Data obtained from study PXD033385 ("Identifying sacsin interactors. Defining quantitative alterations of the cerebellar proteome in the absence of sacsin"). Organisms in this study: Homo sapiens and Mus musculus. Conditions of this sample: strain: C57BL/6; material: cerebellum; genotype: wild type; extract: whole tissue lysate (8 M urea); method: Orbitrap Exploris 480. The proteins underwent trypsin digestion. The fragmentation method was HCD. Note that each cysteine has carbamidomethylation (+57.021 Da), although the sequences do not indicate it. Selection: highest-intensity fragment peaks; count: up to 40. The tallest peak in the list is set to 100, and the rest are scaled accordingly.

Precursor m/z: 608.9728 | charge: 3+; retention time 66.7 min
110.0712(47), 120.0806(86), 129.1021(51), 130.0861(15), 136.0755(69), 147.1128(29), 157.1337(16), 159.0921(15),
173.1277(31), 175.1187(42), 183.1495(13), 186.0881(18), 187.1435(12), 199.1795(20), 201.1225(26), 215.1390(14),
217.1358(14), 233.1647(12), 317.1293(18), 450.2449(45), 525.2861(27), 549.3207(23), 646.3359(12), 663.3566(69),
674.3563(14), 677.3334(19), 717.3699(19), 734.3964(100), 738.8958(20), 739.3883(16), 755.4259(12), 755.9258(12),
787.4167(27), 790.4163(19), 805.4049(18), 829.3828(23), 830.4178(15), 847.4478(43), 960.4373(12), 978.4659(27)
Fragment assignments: 175.1187 is y1, 450.2449 is y3, 549.3207 is y4, 663.3566 is y5, 734.3964 is y6, 525.2861 is y9++, 847.4478 is y16++, 317.1293 is b3, 646.3359 is y5-NH3, 717.3699 is y6-NH3, 829.3828 is b9-H2O, 960.4373 is b10-H2O, 186.0881 is internal GQ, 187.1435 is internal LT-CO, 215.1390 is internal LT, 120.0806 is F immonium
Possible identities:
  MGQLTTSGAMLANVFQR 99%
Elemental formula: C77H129N23O24S2
Calculated monoisotopic mass: 1823.9022 Da
Precursor error: -3.1 ppm
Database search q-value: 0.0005
Order not fixed by the main ion series: G2-Q3, L4-G8, A9-L11, F15-Q16